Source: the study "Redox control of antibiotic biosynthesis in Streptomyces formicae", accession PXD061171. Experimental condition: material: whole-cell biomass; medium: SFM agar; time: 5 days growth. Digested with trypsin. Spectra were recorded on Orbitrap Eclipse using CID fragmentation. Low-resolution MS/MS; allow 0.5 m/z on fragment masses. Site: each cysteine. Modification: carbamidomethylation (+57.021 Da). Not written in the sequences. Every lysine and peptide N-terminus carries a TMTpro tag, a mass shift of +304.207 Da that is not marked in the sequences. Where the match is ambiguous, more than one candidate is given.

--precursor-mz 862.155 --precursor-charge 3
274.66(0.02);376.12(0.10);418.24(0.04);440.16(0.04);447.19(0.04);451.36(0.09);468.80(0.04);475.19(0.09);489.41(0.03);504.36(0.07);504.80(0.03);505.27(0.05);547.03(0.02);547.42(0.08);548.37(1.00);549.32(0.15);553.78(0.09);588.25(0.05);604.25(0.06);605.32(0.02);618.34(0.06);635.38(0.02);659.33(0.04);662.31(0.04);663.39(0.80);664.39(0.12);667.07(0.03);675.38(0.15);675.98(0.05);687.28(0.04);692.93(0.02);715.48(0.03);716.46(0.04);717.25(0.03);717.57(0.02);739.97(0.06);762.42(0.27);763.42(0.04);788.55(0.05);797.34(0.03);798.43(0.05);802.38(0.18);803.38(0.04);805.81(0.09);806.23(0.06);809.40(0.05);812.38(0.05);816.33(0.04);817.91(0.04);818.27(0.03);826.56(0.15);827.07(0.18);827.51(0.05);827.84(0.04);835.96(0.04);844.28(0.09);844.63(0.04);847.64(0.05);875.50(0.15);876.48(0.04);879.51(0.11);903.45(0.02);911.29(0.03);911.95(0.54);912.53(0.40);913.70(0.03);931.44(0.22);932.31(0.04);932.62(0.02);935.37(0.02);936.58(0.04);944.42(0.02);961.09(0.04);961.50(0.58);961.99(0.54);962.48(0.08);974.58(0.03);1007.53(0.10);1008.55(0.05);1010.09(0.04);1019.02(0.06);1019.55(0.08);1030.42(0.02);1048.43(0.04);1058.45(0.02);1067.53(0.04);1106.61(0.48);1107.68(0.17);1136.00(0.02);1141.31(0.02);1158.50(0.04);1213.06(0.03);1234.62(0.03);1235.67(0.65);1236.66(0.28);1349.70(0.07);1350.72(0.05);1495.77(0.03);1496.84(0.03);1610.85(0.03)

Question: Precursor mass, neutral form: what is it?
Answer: Multiplying (m/z − 1.00728) by 3 gives a neutral mass of 2583.443 Da.

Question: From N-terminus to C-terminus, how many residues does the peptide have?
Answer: Its length is 19 residues.

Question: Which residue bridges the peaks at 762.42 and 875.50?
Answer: They sit 113.08 apart, and that matches leucine or isoleucine (L/I) (residue mass 113.08).

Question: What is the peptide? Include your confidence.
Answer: LAGLGYGAVEPYDVLVDPK (confidence 99%)

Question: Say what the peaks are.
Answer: y2++ at 274.66, b1+ at 418.24, y1+ at 451.36, b2+ at 489.41, y2+ at 548.37, y2+ isotope at 549.32, b9++ at 553.78, b4+ at 659.33, y3+ at 663.39, y3+ isotope at 664.39, y9++ at 675.38, b5+ at 716.46, y4+ at 762.42, y4+ isotope at 763.42, b13++ at 805.81, y5+ at 875.50, y5+ isotope at 876.48, b6+ at 879.51, b15++ at 911.95, b7+ at 936.58, b16++ at 961.50, y6+ at 974.58, b8+ at 1007.53, b8+ isotope at 1008.55, b17++ at 1019.02, b18++ at 1067.53, b9+ at 1106.61, b9+ isotope at 1107.68, b10+ at 1235.67, b10+ isotope at 1236.66, y9+ at 1349.70, y9+ isotope at 1350.72, b12+ at 1495.77, b12+ isotope at 1496.84, b13+ at 1610.85

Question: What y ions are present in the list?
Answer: y1, y2, y3, y4, y5, y6 and y9.